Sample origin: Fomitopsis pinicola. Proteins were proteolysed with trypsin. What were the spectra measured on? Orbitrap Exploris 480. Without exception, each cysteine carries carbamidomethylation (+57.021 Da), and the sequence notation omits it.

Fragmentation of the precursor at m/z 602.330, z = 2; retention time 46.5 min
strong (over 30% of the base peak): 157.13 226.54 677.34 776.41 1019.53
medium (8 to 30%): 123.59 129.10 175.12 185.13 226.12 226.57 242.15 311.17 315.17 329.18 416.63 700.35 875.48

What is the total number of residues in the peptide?
Length: 12 residues.

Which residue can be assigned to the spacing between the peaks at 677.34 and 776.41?
Here the gap is 99.07, a match for valine (V) with its residue mass of 99.07.

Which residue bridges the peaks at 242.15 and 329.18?
The spacing of 87.03 matches serine (S), whose residue mass is 87.03.

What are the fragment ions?
y1 +R 175.12; y6 677.34; y7 +V 776.41; y8 +V 875.48; y10 +GS 1019.53; b2 +AL 185.13; b3 +G 242.15; b4 +S 329.18; b4-H2O 311.17; a2 157.13

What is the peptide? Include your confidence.
- ALGSVVGTACLR (firm, 99%)

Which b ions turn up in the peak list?
b2, b3 and b4.

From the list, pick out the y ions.
y1, y6, y7, y8 and y10.

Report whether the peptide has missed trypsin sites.
Missed sites: 0.

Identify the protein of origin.
Mitochondrial protein (DAEQUDRAFT_809035, A0A165SWJ4, Daedalea quercina), residues 206 to 217; the same sequence is also encoded elsewhere (other genes: 1).